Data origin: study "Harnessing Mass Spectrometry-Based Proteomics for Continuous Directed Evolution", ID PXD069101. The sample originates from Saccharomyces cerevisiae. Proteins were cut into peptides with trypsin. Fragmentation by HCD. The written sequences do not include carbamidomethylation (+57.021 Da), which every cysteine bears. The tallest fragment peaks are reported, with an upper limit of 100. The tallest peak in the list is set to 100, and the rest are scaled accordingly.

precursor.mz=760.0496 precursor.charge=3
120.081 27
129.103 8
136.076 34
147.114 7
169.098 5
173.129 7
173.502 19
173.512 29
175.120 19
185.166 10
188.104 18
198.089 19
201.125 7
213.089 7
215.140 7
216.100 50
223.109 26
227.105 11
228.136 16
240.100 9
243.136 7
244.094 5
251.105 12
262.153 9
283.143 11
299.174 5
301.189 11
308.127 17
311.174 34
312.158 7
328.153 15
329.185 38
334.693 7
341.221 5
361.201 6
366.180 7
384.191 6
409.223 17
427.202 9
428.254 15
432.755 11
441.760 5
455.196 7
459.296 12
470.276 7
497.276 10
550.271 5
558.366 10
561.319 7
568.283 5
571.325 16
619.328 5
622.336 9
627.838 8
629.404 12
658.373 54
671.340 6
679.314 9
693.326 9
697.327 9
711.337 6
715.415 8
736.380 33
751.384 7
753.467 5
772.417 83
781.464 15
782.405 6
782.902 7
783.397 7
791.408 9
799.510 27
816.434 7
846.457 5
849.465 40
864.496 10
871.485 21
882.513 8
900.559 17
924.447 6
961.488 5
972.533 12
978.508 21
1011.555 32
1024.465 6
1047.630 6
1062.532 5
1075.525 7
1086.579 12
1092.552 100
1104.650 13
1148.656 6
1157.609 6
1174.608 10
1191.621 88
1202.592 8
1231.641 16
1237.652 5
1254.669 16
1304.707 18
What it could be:
1. SYGFLEPETPANTVNPSLWR (0.99)
PTMs: none
Theoretical neutral mass: 2277.1066 Da
Error: +8.9 ppm
Matched intensity: 34%
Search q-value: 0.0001
Order taken from the database: S1-Y2, P7-T9, S17-L18
Peak labels:
mz,ion
772.417,y6
658.373,y5
136.076,imm(Y)
311.174,VNP internal
120.081,imm(F)
223.109,a2
871.485,y7
175.120,y1
308.127,b3
1254.669,y11
328.153,PET internal
1086.579,y9
972.533,y8
251.105,b2
283.143,PAN internal
679.314,b6-H2O
427.202,a4
697.327,b6
791.408,y14(2+)
627.838,y11(2+)
783.397,y14-NH3(2+) iso1
455.196,b4
782.902,y14-NH3(2+)
561.319,y4
361.201,y2
782.405,y14-H2O(2+)
1157.609,y10
1024.465,b9
384.191,TPAN internal
1237.652,y11-NH3
568.283,b5
619.328,y11-NH3(2+)
550.271,b5-H2O